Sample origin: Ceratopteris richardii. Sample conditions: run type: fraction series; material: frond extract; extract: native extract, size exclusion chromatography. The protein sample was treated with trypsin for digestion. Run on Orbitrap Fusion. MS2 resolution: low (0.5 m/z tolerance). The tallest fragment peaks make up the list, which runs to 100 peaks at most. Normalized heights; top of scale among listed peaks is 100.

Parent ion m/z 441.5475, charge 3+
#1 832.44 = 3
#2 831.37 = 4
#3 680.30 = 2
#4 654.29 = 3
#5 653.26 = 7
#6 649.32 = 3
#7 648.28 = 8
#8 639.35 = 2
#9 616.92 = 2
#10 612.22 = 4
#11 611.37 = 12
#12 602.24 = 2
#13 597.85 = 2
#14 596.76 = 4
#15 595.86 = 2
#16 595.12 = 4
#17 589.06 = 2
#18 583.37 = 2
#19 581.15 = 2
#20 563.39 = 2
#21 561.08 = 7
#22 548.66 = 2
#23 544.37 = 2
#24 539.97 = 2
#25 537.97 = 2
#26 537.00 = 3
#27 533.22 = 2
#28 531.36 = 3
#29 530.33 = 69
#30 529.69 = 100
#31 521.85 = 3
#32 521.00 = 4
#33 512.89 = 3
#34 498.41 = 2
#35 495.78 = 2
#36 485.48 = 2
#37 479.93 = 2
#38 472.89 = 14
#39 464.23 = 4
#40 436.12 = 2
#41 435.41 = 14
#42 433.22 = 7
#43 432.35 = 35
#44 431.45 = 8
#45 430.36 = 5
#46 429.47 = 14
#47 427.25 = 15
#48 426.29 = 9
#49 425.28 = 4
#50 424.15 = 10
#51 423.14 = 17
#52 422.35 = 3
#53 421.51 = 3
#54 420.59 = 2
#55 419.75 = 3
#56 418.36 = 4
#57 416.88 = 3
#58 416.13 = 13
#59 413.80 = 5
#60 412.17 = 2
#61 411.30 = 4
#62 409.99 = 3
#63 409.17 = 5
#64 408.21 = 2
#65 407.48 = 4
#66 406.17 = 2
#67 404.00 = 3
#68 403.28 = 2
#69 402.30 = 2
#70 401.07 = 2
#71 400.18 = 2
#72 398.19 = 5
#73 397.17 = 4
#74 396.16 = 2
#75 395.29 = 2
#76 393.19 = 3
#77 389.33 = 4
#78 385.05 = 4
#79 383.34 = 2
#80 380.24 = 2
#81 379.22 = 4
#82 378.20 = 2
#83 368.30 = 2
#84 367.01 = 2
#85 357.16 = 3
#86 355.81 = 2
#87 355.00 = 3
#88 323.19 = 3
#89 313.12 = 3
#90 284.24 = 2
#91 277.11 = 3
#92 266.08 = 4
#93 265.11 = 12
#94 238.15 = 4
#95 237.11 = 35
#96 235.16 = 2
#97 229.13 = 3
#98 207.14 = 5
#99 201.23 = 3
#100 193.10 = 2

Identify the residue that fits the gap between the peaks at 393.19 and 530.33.
With a residue mass of 137.06, histidine (H) matches the gap of 137.14.

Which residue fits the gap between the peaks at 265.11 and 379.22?
Observed 114.11, residue mass 114.04, matched to asparagine (N).

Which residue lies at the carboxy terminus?
The residue is arginine (R).

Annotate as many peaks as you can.
y8^2+: 529.69
y4: 530.33
a2: 237.11
y7^2+: 472.89
y6^2+: 416.13
y9^2+: 611.37
b2: 265.11
y6: 831.37
b3: 379.22
y4 M+1: 531.36
y3: 393.19
y6 M+1: 832.44

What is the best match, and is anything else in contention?
TYNIWDHFAR - 99%

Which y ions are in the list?
y3, y4, y6, y7, y8 and y9.

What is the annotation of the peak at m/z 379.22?
The ion b3 accounts for m/z 379.22: the first 3 residues (TYN), charge 1+.

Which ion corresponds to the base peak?
m/z 529.69 is y8^2+: the last 8 residues (NIWDHFAR), charge 2+.

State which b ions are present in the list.
b2 and b3.